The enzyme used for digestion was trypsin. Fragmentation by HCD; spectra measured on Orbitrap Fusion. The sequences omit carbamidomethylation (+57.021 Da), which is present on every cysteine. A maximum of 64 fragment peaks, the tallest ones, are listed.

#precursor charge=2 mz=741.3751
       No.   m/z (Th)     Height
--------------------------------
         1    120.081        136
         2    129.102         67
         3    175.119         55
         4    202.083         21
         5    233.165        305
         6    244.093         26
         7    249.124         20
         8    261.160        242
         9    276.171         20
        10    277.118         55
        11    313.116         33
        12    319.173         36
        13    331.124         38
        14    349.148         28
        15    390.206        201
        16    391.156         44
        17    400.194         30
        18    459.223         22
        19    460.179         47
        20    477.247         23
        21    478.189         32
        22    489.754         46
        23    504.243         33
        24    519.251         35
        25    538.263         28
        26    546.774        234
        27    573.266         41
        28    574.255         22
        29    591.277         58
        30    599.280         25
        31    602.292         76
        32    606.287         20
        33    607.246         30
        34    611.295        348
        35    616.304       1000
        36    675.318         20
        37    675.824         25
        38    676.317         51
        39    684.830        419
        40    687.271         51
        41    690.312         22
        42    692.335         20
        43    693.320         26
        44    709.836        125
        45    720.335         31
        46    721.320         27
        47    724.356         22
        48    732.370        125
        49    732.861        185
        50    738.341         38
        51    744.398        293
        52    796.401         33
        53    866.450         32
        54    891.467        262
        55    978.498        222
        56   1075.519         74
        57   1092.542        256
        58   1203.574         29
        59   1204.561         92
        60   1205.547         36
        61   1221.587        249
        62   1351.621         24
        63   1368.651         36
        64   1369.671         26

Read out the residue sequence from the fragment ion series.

For the precursor at m/z 741.3751 in charge state 2+, the neutral mass is 1480.736 Da.

y series, C-terminal residue first, counted from water plus a proton (19.018):
y1 175.119: +156.101 = R
y3 319.173: +144.054 = possibly G + S
y5 519.251: +200.078 = possibly A + E
y6 616.304: +97.053 = P
y7 744.398: +128.094 = K
y8 891.467: +147.069 = F
y9 978.498: +87.031 = S
y11 1221.587: +243.089 = possibly D + Q, or E + N, or G + W
y12 1368.651: +147.064 = F
The last y ion falls 113.09 short of MH+, which corresponds to L/I

The b ladder begins at 1.007 (a proton) and is read from the N-terminus:
b2 261.160: +260.153 = possibly F + L/I
b3 390.206: +129.046 = E
b4 504.243: +114.037 = N
b5 591.277: +87.034 = S
b6 738.341: +147.064 = F
b? 1092.542: +354.201 = residues not identified by this step

Across the two ladders, b 1092.542 to the complement of y 519.251: 129.04 = E
Across the two ladders, b 1092.542 to the complement of y 319.173: 71.04 = A

Combined: LFENSFKPEA[gap 144.054]R. These steps give only the mass of each gap. L stands for leucine or isoleucine, which have the same mass.

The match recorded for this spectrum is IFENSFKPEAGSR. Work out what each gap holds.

The gap of 144.054 is GS, calculated 144.053.
Peptide mass: 1480.731 Da (calculated).

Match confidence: 99%
Annotation: y6 at 616.304 | y12²⁺ at 684.830 | y11²⁺ at 611.295 | a2 at 233.165 | y7 at 744.398 | y8 at 891.467 | b9 at 1092.542 | y11 at 1221.587 | b2 at 261.160 | b9²⁺ at 546.774 | y9 at 978.498 | b3 at 390.206 | parent-NH3²⁺ at 732.861 | F immonium at 120.081 | parent-H2O²⁺ at 732.370 | y11-NH3 at 1204.561 | b11-NH3²⁺ at 602.292 | b5 at 591.277 | internal-FE at 277.118 | y1 at 175.119 | y12-NH3²⁺ at 676.317 | y9²⁺ at 489.754 | b5-H2O at 573.266 | b6 at 738.341 | internal-ENS at 331.124 | y3 at 319.173 | y12 at 1368.651 | y5 at 519.251 | b4 at 504.243 | internal-ENS-H2O at 313.116 | internal-FENS at 478.189 | b6-H2O at 720.335 | b11-NH3 at 1203.574 | internal-NSF at 349.148 | b9-NH3²⁺ at 538.263 | b6-NH3 at 721.320 | internal-EN at 244.093 | y6-NH3 at 599.280 | y12-H2O²⁺ at 675.824 | y12-NH3 at 1351.621 | internal-NSFK at 477.247 | b5-NH3 at 574.255 | internal-NS at 202.083 | internal-FK at 276.171 | internal-FE-CO at 249.124